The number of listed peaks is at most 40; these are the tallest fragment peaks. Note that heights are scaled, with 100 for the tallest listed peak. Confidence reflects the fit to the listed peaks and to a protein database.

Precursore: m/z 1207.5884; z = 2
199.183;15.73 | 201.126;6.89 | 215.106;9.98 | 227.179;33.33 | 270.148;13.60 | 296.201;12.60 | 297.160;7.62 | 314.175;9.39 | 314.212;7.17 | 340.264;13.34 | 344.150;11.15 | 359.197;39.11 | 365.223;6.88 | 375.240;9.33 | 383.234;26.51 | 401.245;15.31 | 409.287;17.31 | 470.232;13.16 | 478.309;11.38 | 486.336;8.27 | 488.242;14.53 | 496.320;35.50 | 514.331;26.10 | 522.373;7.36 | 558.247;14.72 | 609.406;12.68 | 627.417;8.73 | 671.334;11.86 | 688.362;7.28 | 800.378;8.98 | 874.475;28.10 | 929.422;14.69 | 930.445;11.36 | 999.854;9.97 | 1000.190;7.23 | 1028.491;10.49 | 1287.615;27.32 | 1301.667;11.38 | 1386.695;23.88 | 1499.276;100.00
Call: DVVEDIEEVVGNWNQSIEPDK
Estimated probability: 99%
Chemical formula: C104H160N26O40 | Calculated monoisotopic mass: 2413.1285 Da | Bond coverage: 11 of 20 | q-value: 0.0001 | Measured neutral mass: 2413.162 Da | Residues the ladder does not order: D1-V2, E4-D5, G11-Q15, S16-I17, P19-K21
Peak identities:
b2 215.11
b3 314.18
int VED 344.15
y3 359.20
y4-H2O 470.23
y4 488.24
b5 558.25
b6 671.33
y6 688.36
b7 800.38
b8 929.42
b9 1028.49
y11 1287.62
y12 1386.70

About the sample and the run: Recorded for this sample: material: bacterial cells; medium: meat simulation medium; time: exponential growth phase. Protein digestion was performed with trypsin. The spectra come from Q Exactive HF-X, and fragmentation was by HCD.